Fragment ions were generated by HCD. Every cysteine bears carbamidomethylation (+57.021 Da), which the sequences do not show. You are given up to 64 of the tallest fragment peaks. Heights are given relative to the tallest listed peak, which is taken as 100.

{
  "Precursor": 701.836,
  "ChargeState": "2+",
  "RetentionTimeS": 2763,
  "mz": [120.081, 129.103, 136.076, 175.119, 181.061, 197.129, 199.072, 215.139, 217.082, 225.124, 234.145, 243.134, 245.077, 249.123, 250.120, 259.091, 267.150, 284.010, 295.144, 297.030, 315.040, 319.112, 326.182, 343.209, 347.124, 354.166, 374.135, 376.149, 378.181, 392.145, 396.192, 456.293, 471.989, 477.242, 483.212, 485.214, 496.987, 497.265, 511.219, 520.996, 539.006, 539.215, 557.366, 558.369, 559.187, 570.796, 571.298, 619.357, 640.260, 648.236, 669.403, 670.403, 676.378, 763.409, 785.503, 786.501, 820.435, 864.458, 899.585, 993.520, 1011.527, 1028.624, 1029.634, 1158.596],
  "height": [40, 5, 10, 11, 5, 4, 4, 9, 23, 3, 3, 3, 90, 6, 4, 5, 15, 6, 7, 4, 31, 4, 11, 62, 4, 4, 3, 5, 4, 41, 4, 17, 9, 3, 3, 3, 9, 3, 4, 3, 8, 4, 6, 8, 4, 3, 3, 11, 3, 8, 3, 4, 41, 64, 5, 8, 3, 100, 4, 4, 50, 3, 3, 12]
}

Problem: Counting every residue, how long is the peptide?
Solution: Its length is 12 residues.

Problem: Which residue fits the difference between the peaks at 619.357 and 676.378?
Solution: The spacing of 57.021 matches glycine (G), whose residue mass is 57.021.

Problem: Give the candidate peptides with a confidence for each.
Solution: DEFFTSGYIPAR
Match confidence: 99%
Alternative assignments: none in contention

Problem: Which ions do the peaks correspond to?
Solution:
m/z 864.458: y8
m/z 245.077: b2
m/z 763.409: y7
m/z 343.209: y3
m/z 1011.527: y9
m/z 392.145: b3
m/z 676.378: y6
m/z 120.081: imm F
m/z 217.082: a2
m/z 456.293: y4
m/z 267.150: internal FF-CO
m/z 1158.596: y10
m/z 175.119: y1
m/z 619.357: y5
m/z 326.182: y3-NH3
m/z 136.076: imm Y
m/z 295.144: internal FF
m/z 249.123: internal FT
m/z 993.520: y9-H2O
m/z 539.215: b4
m/z 378.181: internal FFT-H2O
m/z 511.219: a4
m/z 396.192: internal FFT
m/z 571.298: y10-H2O^2+ 13C
m/z 570.796: y10-H2O^2+
m/z 497.265: y9-H2O^2+
m/z 640.260: b5
m/z 374.135: b3-H2O

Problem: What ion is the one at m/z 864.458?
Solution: Assignment for m/z 864.458: y8, i.e. the last 8 residues (TSGYIPAR), charge 1+.

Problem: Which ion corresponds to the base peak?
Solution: The ion observed at m/z 864.458 is y8. It represents the last 8 residues (TSGYIPAR), charge 1+.

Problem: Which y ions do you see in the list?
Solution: y1, y3, y4, y5, y6, y7, y8, y9 and y10.

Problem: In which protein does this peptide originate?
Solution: Serine/threonine-protein kinase PLK1 (PLK1, P53350), residues 302 to 313.